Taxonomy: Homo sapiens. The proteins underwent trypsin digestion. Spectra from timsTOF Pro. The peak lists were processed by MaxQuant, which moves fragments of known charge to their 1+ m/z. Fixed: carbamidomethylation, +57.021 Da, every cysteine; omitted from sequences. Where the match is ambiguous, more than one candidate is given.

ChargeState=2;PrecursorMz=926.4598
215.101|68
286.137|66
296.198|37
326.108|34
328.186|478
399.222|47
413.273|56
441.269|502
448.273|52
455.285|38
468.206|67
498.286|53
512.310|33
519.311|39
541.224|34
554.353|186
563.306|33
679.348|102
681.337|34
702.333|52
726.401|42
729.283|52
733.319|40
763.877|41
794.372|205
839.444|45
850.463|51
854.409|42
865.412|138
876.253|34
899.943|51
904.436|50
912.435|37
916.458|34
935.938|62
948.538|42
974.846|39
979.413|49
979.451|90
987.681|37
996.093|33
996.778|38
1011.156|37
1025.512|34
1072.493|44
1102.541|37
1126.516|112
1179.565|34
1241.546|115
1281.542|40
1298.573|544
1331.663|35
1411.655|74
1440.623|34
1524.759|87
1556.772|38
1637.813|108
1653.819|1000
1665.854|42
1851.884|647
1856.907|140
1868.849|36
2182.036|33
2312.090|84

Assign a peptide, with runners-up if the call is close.
DVILLGDFNADCASLTK, probability 99%

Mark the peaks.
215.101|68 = b2
286.137|66 = int LGD
296.198|37 = ?
326.108|34 = ?
328.186|478 = b3
399.222|47 = int LLGD
413.273|56 = a4
441.269|502 = b4
448.273|52 = y4
455.285|38 = ?
468.206|67 = ?
498.286|53 = ?
512.310|33 = ?
519.311|39 = y5
541.224|34 = ?
554.353|186 = b5
563.306|33 = ?
679.348|102 = y6
681.337|34 = ?
702.333|52 = ?
726.401|42 = b7
729.283|52 = ?
733.319|40 = ?
763.877|41 = ?
794.372|205 = y7
839.444|45 = ?
850.463|51 = ?
854.409|42 = ?
865.412|138 = y8
876.253|34 = ?
899.943|51 = ?
904.436|50 = ?
912.435|37 = ?
916.458|34 = ?
935.938|62 = ?
948.538|42 = ?
974.846|39 = ?
979.413|49 = ?
979.451|90 = y9
987.681|37 = ?
996.093|33 = ?
996.778|38 = ?
1011.156|37 = ?
1025.512|34 = ?
1072.493|44 = ?
1102.541|37 = ?
1126.516|112 = y10
1179.565|34 = ?
1241.546|115 = y11
1281.542|40 = y12-NH3
1298.573|544 = y12
1331.663|35 = ?
1411.655|74 = y13
1440.623|34 = ?
1524.759|87 = y14
1556.772|38 = ?
1637.813|108 = y15
1653.819|1000 = ?
1665.854|42 = ?
1851.884|647 = ?
1856.907|140 = ?
1868.849|36 = ?
2182.036|33 = ?
2312.090|84 = ?

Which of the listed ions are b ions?
b2, b3, b4, b5 and b7.

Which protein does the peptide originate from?
Deoxyribonuclease-1-like 1 (DNASE1L1, P49184), residues 176 to 192.

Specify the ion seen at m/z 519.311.
The ion y5 accounts for m/z 519.311: the last 5 residues (ASLTK), charge 1+.

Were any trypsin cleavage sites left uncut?
None.